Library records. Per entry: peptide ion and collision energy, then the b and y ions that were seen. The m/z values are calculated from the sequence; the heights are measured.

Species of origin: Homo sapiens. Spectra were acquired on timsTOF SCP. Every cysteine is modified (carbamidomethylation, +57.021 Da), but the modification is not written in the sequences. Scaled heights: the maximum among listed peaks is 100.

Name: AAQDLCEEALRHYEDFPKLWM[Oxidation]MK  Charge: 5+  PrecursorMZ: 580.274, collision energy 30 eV
271.140 100 (b3+) | 425.189 72 (y3+) | 475.254 100 (y7++) | 606.301 46 (y9++) | 611.268 42 (y4+)
724.352 91 (y5+) | 852.447 41 (y6+) | 917.367 23 (b8+) | 955.476 12 (y14++)

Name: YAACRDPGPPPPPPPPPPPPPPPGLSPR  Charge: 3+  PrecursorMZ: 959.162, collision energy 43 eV
494.719 82 (b9++) | 529.309 22 (y5+) | 543.245 100 (b10++) | 591.772 33 (b11++) | 604.843 81 (y12++)
653.369 42 (y13++) | 688.824 86 (b13++) | 701.896 81 (y14++) | 737.304 73 (b6+) | 737.351 93 (b14++)
750.422 76 (y15++) | 798.948 81 (y16++) | 820.468 47 (y8+) | 891.378 48 (b8+) | 896.001 78 (y18++)
917.520 38 (y9+) | 988.431 28 (b9+) | 993.054 55 (y20++) | 1014.573 50 (y10+) | 1111.626 55 (y11+)
1208.679 12 (y12+) | 1279.589 49 (b12+) | 1473.694 25 (b14+)

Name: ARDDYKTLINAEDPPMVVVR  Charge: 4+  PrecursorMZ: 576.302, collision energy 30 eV
228.146 10 (b2+) | 274.187 52 (y2+) | 343.172 9 (b3+) | 350.712 72 (y6++) | 373.256 81 (y3+)
399.239 83 (y7++) | 425.706 55 (b7++) | 458.199 100 (b4+) | 472.324 41 (y4+) | 482.248 96 (b8++)
538.790 50 (b9++) | 595.812 73 (b10++) | 603.365 87 (y5+) | 621.263 55 (b5+) | 631.330 54 (b11++)
695.852 79 (b12++) | 700.417 70 (y6+) | 749.358 65 (b6+) | 753.365 67 (b13++) | 797.470 43 (y7+)
801.892 95 (b14++) | 850.405 92 (b7+) | 850.418 29 (b15++) | 912.497 41 (y8+) | 1076.573 28 (b9+)

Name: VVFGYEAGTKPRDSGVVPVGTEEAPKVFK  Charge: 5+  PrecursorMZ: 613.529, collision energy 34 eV
294.181 87 (y2+) | 345.221 93 (y6++) | 393.250 38 (y3+) | 403.234 78 (b4+) | 409.742 66 (y7++)
521.345 43 (y4+) | 618.397 62 (y5+) | 689.434 61 (y6+) | 754.381 100 (b14++) | 766.377 35 (b7+)
782.891 57 (b15++) | 818.477 62 (y7+) | 832.426 70 (b16++) | 947.520 37 (y8+) | 1105.589 47 (y10+)

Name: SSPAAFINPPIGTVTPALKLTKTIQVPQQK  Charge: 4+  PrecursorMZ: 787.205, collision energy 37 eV
275.171 68 (y2+) | 343.161 75 (b4+) | 403.230 56 (y3+) | 414.198 28 (b5+) | 471.274 64 (y8++)
500.283 77 (y4+) | 561.267 72 (b6+) | 599.351 72 (y5+) | 642.388 100 (y11++) | 674.351 23 (b7+)
727.410 65 (y6+) | 788.394 36 (b8+) | 840.494 19 (y7+) | 847.022 12 (y15++) | 885.446 33 (b9+)
941.541 8 (y8+) | 947.080 51 (y17++) | 1026.115 23 (y19++) | 1411.863 23 (y12+)

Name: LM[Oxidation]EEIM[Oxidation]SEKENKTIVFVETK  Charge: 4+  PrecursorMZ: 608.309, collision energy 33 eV
248.160 24 (y2+) | 261.127 59 (b2+) | 377.203 48 (y3+) | 390.169 48 (b3+) | 476.271 48 (y4+)
519.212 100 (b4+) | 532.821 35 (y9++) | 562.254 11 (b9++) | 589.843 58 (y10++) | 623.340 40 (y5+)
632.296 30 (b5+) | 718.411 19 (y12++) | 722.408 81 (y6+) | 835.492 28 (y7+) | 936.540 15 (y8+)

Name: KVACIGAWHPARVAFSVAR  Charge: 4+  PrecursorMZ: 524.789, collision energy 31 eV
246.156 14 (y2+) | 345.224 23 (y3+) | 432.257 17 (y4+) | 453.269 15 (y8++) | 459.238 12 (b4+)
488.788 15 (y9++) | 512.263 15 (b9++) | 537.314 100 (y10++) | 560.790 18 (b10++) | 579.325 10 (y5+)
605.844 34 (y11++) | 629.344 6 (b6+) | 650.362 15 (y6+) | 674.359 7 (b12++) | 698.883 15 (y12++)
700.381 19 (b7+) | 734.402 41 (y13++) | 749.430 15 (y7+) | 762.913 20 (y14++) | 819.455 46 (y15++)
886.460 8 (b8+) | 899.470 21 (y16++) | 905.532 4 (y8+) | 934.989 10 (y17++) | 976.569 3 (y9+)

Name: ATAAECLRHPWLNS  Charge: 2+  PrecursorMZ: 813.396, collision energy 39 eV
244.129 43 (b3+) | 315.166 62 (b4+) | 444.209 57 (b5+) | 519.256 61 (y4+) | 616.309 54 (y5+)
717.324 37 (b7+) | 753.368 24 (y6+) | 873.425 52 (b8+) | 909.469 53 (y7+) | 1010.484 100 (b9+)
1022.553 41 (y8+) | 1182.584 12 (y9+) | 1311.626 48 (y10+)

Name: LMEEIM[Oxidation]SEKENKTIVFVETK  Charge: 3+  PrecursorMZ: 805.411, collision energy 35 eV
245.132 58 (b2+) | 248.160 44 (y2+) | 374.174 34 (b3+) | 476.271 43 (y4+) | 503.217 39 (b4+)
532.821 60 (y9++) | 589.843 51 (y10++) | 623.340 63 (y5+) | 718.411 81 (y12++) | 722.408 28 (y6+)
739.847 100 (b12++) | 763.336 19 (b6+) | 790.371 51 (b13++) | 826.449 43 (y14++) | 835.492 19 (y7+)
896.447 20 (b15++) | 936.540 49 (y8+)

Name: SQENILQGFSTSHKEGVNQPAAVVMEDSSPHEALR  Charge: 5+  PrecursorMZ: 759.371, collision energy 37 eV
216.098 40 (b2+) | 288.203 77 (y2+) | 313.174 57 (y5++) | 345.140 78 (b3+) | 359.240 39 (y3+)
361.701 57 (y6++) | 405.217 68 (y7++) | 448.733 60 (y8++) | 459.183 17 (b4+) | 488.283 71 (y4+)
506.246 78 (y9++) | 570.768 79 (y10++) | 572.267 37 (b5+) | 625.342 33 (y5+) | 636.288 100 (y11++)
685.352 85 (b6+) | 685.822 69 (y12++) | 715.339 46 (b13++) | 722.394 77 (y6+) | 735.356 38 (y13++)
770.875 59 (y14++) | 779.386 25 (b14++) | 806.393 41 (y15++) | 809.426 31 (y7+) | 813.410 32 (b7+)
854.920 49 (y16++) | 870.432 22 (b8+) | 896.458 53 (y8+) | 1011.485 39 (y9+) | 1140.528 6 (y10+)
1271.568 64 (y11+) | 1370.637 24 (y12+)

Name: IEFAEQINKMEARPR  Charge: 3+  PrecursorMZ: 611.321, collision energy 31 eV
243.134 51 (b2+) | 250.159 64 (y4++) | 272.172 13 (y2+) | 314.680 41 (y5++) | 380.200 25 (y6++)
390.202 19 (b3+) | 444.248 32 (y7++) | 461.239 11 (b4+) | 499.310 28 (y4+) | 501.269 37 (y8++)
557.811 30 (y9++) | 621.840 53 (y10++) | 628.353 21 (y5+) | 686.362 30 (y11++) | 718.341 19 (b6+)
721.880 48 (y12++) | 759.393 22 (y6+) | 795.414 100 (y13++) | 859.936 38 (y14++) | 1001.531 21 (y8+)

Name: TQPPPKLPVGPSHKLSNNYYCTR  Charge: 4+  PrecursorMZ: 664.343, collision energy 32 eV
230.114 75 (b2+) | 436.197 70 (y3+) | 599.261 84 (y4+) | 820.386 100 (y13++) | 832.978 46 (b16++)
876.367 30 (y6+)

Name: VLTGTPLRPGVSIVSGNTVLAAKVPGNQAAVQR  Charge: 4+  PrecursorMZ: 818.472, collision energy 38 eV
314.207 60 (b3+) | 371.229 100 (b4+) | 468.287 18 (b9++) | 470.752 53 (y9++) | 472.277 37 (b5+)
473.283 29 (y4+) | 520.286 69 (y10++) | 569.329 72 (b6+) | 584.333 52 (y11++) | 589.848 56 (b12++)
619.852 19 (y12++) | 646.390 43 (b13++) | 655.370 93 (y13++) | 672.379 61 (y6+) | 711.912 52 (y14++)
739.440 61 (b15++) | 761.447 29 (y15++) | 786.422 31 (y7+) | 811.970 43 (y16++) | 838.515 20 (b8+)
843.443 30 (y8+) | 875.497 61 (b18++) | 897.503 84 (y18++) | 940.496 10 (y9+) | 941.019 38 (y19++)
1039.564 38 (y10+) | 1167.659 34 (y11+) | 1309.734 31 (y13+)